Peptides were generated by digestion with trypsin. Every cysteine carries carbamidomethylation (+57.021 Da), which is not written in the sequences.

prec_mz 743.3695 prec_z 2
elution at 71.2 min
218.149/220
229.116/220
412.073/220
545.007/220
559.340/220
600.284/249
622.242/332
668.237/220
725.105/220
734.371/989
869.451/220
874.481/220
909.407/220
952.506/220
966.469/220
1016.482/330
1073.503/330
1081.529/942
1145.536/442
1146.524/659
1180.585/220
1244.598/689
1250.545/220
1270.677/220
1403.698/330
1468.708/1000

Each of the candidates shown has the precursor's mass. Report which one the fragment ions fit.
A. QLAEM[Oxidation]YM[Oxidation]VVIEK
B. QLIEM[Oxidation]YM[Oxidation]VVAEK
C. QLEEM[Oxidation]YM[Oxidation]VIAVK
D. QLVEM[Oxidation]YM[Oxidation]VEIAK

QLVEM[Oxidation]YM[Oxidation]VEIAK, labeled D. Count of matched b and y ions: 1 for A, 1 for B, 1 for C and 6 for D.

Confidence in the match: almost certain
Annotated peaks: 218.149: y2; 559.340: y5; 734.371: precursor-H2O++; 869.451: y7; 1016.482: y8; 1081.529: y9-CH4SO; 1145.536: y9; 1244.598: y10